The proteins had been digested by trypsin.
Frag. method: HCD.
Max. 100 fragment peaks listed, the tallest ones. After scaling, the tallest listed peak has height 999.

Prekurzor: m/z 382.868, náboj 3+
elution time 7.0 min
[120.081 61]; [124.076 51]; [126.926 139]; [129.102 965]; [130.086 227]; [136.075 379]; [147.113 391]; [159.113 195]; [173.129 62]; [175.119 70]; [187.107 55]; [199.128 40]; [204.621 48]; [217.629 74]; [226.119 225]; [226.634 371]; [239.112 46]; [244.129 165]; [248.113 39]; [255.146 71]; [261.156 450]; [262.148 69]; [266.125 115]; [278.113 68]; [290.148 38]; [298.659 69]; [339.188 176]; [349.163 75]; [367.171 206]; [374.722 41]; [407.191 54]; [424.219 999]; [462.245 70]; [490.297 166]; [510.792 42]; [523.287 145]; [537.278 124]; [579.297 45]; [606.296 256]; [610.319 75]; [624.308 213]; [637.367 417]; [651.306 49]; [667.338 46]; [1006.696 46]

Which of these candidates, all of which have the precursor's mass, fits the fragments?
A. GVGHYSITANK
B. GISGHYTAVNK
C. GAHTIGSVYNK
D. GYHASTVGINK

C fits best.

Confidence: secure, 99%
Assignments: 129.102 (y1-H2O); 130.086 (y1-NH3); 136.075 (immonium Y); 147.113 (y1); 159.113 (int(SV-CO)); 187.107 (int(SV)); 239.112 (int(HT)); 244.129 (y2-NH3); 248.113 (b3-H2O); 261.156 (y2); 262.148 (y4++); 266.125 (b3); 278.113 (int(YN)); 349.163 (b4-H2O); 367.171 (b4); 407.191 (y3-NH3); 424.219 (y3); 462.245 (b5-H2O); 523.287 (y4); 537.278 (b6); 606.296 (b7-H2O); 610.319 (y5); 624.308 (b7); 667.338 (y6)